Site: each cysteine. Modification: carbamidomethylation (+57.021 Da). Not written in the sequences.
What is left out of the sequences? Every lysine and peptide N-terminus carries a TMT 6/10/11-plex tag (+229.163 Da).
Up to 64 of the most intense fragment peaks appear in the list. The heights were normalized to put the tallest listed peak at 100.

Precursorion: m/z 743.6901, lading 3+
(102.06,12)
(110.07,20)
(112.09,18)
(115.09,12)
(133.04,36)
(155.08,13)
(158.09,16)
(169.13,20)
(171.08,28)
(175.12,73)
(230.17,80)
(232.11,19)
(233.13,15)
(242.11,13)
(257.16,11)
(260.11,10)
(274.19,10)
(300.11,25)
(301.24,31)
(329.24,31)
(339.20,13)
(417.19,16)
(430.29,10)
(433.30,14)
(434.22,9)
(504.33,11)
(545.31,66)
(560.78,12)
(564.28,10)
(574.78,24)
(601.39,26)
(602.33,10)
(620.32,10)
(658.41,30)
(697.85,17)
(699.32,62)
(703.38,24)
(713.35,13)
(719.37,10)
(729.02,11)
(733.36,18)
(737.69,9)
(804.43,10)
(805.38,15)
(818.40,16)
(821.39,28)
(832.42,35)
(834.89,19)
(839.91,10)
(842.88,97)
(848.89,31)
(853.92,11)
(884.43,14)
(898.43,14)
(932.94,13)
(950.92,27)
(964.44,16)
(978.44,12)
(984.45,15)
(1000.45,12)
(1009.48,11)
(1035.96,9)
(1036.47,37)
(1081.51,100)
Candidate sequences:
1) VTDGTECRPYSNSVCVR: 99%
PTMs: only the fixed ones
Theoretical neutral mass: 2228.0517 Da
Error: -1.4 ppm
Intensity explained: 66%
Protein: A disintegrin and metalloproteinase with thrombospondin motifs 5 (Adamts5, Q9R001)
Protein positions: 684-700
Taxon: Mus musculus
Neutral mass: 2228.048 Da
Ions assigned:
175.12 → y1
274.19 → y2
434.22 → y3
620.32 → y5
821.39 → y7
984.45 → y8
1081.51 → y9
699.32 → y11²⁺
842.88 → y14²⁺
950.92 → y16²⁺
329.24 → b1
430.29 → b2
545.31 → b3
602.33 → b4
703.38 → b5
832.42 → b6
574.78 → b8²⁺
805.38 → b12²⁺
848.89 → b13²⁺
898.43 → b14²⁺
978.44 → b15²⁺
158.09 → y1-NH3
257.16 → y2-NH3
417.19 → y3-NH3
301.24 → a1
804.43 → a6
737.69 → parent-H2O³⁺
232.11 → internal VC-CO
260.11 → internal VC
102.06 → Imm-E
112.09 → Imm-R-NH3
133.04 → Imm-C(cam)
230.17 → whole tag

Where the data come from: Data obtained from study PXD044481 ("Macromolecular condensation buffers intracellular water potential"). Sample species: Mus musculus. Experimental condition: material: primary lung fibroblasts; tmt channels: control, hypoosmotic, hyperosmotic, low temperature, high temperature (duplicates) mixed in one run. Digestion: trypsin. Acquired on Q Exactive with HCD.